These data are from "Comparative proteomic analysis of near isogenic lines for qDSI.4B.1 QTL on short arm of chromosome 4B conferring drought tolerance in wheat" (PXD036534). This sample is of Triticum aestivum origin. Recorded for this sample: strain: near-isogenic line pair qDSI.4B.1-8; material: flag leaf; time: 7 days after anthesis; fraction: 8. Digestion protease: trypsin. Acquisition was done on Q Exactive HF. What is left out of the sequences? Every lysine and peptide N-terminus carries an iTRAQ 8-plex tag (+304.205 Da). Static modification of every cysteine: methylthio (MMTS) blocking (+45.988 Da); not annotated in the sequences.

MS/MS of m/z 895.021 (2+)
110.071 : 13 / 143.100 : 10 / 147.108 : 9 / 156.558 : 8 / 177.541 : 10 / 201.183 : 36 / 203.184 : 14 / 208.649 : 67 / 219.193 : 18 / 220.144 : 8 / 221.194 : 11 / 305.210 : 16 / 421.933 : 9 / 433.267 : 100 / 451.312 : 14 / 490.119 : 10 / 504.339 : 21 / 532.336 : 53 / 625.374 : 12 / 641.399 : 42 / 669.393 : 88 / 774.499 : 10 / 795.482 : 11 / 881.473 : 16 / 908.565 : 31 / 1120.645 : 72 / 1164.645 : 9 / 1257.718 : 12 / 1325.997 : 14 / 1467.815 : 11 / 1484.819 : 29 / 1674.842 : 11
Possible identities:
  QVHPDIGISSK, 0.99
Mods: only the fixed ones
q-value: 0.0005
Residues whose order the peaks leave open: P4-D5, G7-I8
Matched peaks:
* 110.07 = immonium H
* 305.21 = whole tag
* 433.27 = b1
* 451.31 = y1
* 504.34 = a2
* 532.34 = b2
* 625.37 = y3
* 641.40 = a3
* 669.39 = b3
* 795.48 = y5
* 881.47 = b5
* 908.57 = y6
* 1120.65 = y8